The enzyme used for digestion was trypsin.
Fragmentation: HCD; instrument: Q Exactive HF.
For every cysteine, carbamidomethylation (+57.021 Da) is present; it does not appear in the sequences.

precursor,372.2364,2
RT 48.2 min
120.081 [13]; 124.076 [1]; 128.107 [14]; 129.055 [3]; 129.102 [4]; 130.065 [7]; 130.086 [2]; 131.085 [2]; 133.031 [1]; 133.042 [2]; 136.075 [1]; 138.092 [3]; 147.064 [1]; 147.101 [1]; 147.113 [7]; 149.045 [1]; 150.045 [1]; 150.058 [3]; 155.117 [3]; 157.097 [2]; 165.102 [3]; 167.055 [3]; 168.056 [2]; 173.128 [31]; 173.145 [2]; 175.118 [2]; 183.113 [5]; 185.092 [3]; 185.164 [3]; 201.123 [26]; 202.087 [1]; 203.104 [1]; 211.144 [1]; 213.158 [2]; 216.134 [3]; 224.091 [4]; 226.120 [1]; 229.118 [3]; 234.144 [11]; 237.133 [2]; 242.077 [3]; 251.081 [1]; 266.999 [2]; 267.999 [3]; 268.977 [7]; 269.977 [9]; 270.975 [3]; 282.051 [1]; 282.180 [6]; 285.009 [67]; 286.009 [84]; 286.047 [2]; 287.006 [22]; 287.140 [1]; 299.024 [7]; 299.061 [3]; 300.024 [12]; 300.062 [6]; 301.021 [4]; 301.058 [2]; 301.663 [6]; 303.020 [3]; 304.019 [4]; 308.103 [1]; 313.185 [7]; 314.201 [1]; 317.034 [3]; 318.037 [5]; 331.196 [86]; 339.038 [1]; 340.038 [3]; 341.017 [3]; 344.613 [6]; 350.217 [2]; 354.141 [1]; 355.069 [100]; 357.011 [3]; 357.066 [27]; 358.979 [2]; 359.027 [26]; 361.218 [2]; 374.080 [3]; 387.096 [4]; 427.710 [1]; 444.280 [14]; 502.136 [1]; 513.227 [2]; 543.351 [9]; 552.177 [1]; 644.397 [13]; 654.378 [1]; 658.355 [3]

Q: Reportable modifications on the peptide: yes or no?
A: Negative.

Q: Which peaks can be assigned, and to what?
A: y1 +K 147.113 | y2 +S 234.144 | y3 +P 331.196 | y4 +I 444.280 | y5 +V 543.351 | y6 +T 644.397 | b2 +VT 201.123 | y1-H2O 129.102 | y1-NH3 130.086 | y2-H2O 216.134 | y3-H2O 313.185 | b2-H2O 183.113 | b3-H2O 282.180 | a2 173.128

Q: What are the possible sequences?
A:
  VTVIPSK [secure]

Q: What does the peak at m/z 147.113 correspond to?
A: Identity of m/z 147.113: y1 - the last residue (K), charge 1+.

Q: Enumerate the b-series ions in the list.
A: b2.